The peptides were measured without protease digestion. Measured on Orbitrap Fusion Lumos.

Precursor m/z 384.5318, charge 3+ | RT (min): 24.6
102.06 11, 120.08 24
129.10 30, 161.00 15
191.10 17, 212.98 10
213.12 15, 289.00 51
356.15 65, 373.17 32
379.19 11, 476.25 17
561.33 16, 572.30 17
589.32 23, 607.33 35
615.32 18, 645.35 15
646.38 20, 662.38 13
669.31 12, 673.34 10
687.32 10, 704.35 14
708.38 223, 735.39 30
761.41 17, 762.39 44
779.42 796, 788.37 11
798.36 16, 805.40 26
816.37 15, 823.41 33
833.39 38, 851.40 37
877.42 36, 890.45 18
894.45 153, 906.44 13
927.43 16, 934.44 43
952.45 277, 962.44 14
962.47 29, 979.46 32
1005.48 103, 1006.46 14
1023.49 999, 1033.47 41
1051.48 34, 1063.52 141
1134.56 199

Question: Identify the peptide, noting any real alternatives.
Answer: KEDFRRETA
Posterior probability: 99%
Lower-ranked matches: nothing close

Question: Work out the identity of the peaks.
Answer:
102.06	immonium E
120.08	immonium F
191.10	y2
356.15	b3-17
373.17	b3
476.25	y4
589.32	internal-FRRE
615.32	y5-17
761.41	y6-18
762.39	y6-17
779.42	y6
877.42	y7-17
894.45	y7
1005.48	y8-18
1006.46	y8-17
1023.49	y8

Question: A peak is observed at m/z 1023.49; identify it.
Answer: The signal at m/z 1023.49 is annotated y8: the last 8 residues (EDFRRETA), charge 1+.

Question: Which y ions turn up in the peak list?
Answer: y2, y4, y6, y7 and y8.

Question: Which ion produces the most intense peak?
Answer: The peak at m/z 1023.49 is assigned to y8, which represents the last 8 residues (EDFRRETA), charge 1+.

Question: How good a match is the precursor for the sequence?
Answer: By calculation the m/z is 384.5316, which means an error of +0.4 ppm.